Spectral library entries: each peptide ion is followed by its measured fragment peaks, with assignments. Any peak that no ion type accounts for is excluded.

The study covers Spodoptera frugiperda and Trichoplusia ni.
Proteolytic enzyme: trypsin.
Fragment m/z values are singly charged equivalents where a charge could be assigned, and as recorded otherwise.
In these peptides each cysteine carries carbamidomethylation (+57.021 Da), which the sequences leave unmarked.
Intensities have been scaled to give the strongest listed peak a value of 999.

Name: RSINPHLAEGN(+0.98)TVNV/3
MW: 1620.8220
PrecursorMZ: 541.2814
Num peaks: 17
201.124 65 internal SI
214.119 91 y2-H2O
215.102 108 y2-NH3
232.129 298 y2
353.194 268 b6(2+)
409.736 345 b7(2+)
445.249 203 b8(2+)
471.269 235 b4
509.775 360 b9(2+)
624.305 101 y12-H2O(2+)
646.318 407 b12(2+)
695.870 110 b13(2+)
705.380 111 b6
818.456 99 b7
1075.572 211 b10
1190.598 559 b11
1273.633 999 b12-H2O
Match confidence: 98%

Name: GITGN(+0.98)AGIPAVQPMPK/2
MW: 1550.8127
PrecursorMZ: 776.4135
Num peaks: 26
129.102 47 y1-H2O
143.118 103 a2
159.077 54 internal TG
171.114 94 b2
228.135 92 internal VQ
244.093 21 internal GN(+0.98)A
244.166 168 y2
268.166 25 internal GIP
272.160 23 b3
299.172 19 internal AVQ
329.182 30 b4
345.141 17 internal TGN(+0.98)A
396.226 59 internal PAVQ
472.258 241 y4
487.252 54 a6
497.238 55 b6-H2O
515.252 27 b6
554.256 55 b7-H2O
572.272 21 b7
583.293 94 y5-NH3
600.320 20 y5
699.386 25 y6
867.477 999 y8
1037.580 170 y10
1108.616 23 y11
1223.649 41 y12
Match confidence: 99%